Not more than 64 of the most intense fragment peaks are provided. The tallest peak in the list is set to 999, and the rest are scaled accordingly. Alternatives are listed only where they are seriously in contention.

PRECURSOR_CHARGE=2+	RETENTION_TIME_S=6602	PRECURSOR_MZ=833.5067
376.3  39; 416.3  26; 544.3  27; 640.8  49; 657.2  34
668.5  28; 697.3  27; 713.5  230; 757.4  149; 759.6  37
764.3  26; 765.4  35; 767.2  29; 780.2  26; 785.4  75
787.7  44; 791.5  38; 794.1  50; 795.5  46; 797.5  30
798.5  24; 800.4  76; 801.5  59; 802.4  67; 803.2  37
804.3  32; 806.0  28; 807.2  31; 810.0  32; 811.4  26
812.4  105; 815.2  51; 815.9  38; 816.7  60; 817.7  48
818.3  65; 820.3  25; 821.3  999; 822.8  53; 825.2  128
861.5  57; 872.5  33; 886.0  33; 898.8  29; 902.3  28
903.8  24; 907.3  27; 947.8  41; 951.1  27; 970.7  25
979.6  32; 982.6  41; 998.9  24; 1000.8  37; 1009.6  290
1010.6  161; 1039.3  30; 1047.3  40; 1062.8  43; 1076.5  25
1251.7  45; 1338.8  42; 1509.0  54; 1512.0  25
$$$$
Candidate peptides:
* [TMT6plex]-VTNLHLMLQLVR | probable
Chemical formula: C72[13C]4H133N20[15N]O18S | Precursor mass error: +1.5 ppm | Intensity explained: 13% | Bonds covered: 4 of 11 | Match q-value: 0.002 | Source protein: General vesicular transport factor p115 (USO1, O60763) | Taxon: Homo sapiens | Order not shown by the fragments: V1-N3, M7-R12
Explained peaks:
m/z 1009.6: y8
m/z 1010.6: y8 M+1
m/z 759.6: y6
m/z 872.5: y7
m/z 544.3: b3

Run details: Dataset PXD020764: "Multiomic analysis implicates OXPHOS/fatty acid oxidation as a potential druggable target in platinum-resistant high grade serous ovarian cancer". Sample source (organism): Homo sapiens. The protein sample was treated with trypsin for digestion. Acquired on Orbitrap Fusion with CID. Fragment masses are of low resolution, good to about 0.5 m/z.